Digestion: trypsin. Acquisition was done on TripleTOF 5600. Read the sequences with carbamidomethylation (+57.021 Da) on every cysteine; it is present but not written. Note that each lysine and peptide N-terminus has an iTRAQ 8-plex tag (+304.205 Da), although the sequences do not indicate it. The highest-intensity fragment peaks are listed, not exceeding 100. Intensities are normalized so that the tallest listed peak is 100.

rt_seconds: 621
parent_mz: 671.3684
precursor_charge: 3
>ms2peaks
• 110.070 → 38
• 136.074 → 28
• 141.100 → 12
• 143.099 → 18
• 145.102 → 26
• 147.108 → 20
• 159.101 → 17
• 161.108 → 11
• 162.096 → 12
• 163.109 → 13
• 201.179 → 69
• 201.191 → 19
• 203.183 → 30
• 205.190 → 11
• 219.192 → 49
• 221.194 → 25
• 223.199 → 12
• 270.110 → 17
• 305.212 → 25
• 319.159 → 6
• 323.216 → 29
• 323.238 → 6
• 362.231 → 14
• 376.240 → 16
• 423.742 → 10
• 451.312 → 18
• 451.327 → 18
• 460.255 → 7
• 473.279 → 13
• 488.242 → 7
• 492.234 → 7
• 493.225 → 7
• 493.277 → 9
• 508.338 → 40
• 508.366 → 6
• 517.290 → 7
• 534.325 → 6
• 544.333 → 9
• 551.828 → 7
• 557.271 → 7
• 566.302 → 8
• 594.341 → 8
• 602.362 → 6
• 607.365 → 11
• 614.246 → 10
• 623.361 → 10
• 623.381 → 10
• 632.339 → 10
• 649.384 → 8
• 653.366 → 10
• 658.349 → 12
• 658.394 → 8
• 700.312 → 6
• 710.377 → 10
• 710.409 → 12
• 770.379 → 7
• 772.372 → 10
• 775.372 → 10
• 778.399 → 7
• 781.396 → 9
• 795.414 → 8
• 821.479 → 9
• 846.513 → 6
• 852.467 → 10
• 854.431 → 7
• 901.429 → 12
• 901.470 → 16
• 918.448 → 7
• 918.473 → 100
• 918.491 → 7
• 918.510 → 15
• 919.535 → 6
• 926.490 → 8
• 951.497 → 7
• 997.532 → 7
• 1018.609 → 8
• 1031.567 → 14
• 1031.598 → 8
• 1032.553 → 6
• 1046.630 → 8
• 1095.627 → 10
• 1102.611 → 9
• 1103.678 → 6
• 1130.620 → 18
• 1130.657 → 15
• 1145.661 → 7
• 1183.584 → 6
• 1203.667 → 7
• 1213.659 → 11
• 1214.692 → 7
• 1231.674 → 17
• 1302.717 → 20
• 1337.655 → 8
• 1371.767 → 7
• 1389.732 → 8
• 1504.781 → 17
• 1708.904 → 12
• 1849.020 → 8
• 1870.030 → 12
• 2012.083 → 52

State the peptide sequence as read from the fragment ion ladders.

A neutral mass of 2011.083 Da follows from the precursor at m/z 671.3684 with charge 3+.

y series, C-terminal end first, starting from the mass of water plus a proton (19.018):
y1 451.312: +432.294 = K(+304.21)
y2 508.338: +57.026 = G
y3 623.361: +115.023 = possibly D
y4 710.409: +87.048 = S
From the final y ion to the full peptide (MH+): 1301.68 = a gap, not read here

b ions: N-terminus first, starting mass one proton (1.007):
b1 362.231: +361.224 = G with the terminal +304.21
b2 493.277: +131.046 = M
b3 649.384: +156.107 = R
b ion 918.473: +269.089 = a gap, not read here
b ion 1031.567: +113.094 = L/I
b ion 1130.620: +99.053 = V
b ion 1231.674: +101.054 = T
b ion 1302.717: +71.043 = A
b ion 1389.732: +87.015 = S
(MH+ - H2O) less the final b ion: 604.35 = a gap, not read here

The steps fix GMR[269.089 Da]LVTAS[115.023 Da]GK, where a mass stands for residues that they leave open. Read L as L or I.

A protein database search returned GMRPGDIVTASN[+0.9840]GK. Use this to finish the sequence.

- PGD: calculated 269.101, observed 269.089
- N[+0.9840]: calculated 115.027, observed 115.023
Total: 2011.098 Da calculated, 2011.083 Da from the precursor.

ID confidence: firm
What each peak is:
270.110 → int. PGD
305.212 → tag ion
362.231 → b1
451.312 → y1
493.277 → b2
508.338 → y2
623.361 → y3
632.339 → b3-NH3
649.384 → b3
710.409 → y4
781.396 → b13 2+
918.473 → b6
1031.567 → b7
1130.620 → b8
1213.659 → b9-H2O
1231.674 → b9
1302.717 → b10
1389.732 → b11
1504.781 → b12